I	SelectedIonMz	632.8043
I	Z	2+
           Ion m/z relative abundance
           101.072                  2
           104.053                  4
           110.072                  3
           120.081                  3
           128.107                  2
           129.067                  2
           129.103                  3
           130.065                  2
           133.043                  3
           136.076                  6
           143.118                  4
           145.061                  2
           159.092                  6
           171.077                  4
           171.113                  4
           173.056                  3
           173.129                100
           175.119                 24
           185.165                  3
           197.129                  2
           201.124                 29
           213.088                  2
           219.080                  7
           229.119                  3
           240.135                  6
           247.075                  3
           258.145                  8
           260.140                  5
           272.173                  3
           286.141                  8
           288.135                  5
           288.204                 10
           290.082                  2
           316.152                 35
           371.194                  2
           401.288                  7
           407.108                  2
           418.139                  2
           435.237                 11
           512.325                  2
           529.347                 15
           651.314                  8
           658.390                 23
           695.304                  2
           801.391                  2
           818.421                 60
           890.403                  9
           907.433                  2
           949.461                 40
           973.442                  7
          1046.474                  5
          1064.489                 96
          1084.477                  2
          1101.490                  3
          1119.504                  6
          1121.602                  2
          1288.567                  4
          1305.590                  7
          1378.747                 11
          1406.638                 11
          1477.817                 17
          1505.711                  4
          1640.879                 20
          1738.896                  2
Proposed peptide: SLDMC(cam)EQLIR (almost certain)
Share of listed intensity explained: 69% | Bond coverage: 8 of 9 | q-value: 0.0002 | Stretches of unproven order: S1-L2
Matched peaks: Imm-Q = 101.072; Imm-M = 104.053; Imm-C(cam) = 133.043; a2 = 173.129; y1 = 175.119; b2 = 201.124; int DM-CO = 219.080; int LD = 229.119; int DM = 247.075; y2 = 288.204; int C(cam)E = 290.082; b3 = 316.152; int EQL = 371.194; y3 = 401.288; int DMC(cam) = 407.108; int C(cam)EQ = 418.139; y4-NH3 = 512.325; y4 = 529.347; y5 = 658.390; y6-NH3 = 801.391; y6 = 818.421; y7 = 949.461; y8-H2O = 1046.474; y8 = 1064.489

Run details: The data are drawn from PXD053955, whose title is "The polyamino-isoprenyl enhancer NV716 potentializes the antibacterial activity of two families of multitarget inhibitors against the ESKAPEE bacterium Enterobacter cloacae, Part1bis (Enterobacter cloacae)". Sample organism: Enterobacter cloacae. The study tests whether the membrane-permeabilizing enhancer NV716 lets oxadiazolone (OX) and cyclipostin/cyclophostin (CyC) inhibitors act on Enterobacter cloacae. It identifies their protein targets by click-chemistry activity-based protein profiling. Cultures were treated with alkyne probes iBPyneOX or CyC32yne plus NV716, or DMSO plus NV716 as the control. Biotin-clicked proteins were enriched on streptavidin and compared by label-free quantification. Conditions of this sample: strain: ATCC 23355; material: cell lysate; extract: streptavidin enrichment of click-labelled proteins. Peptides were generated by digestion with trypsin. The instrument used was Q Exactive Plus. Note that fragments of known charge are reported as if singly charged.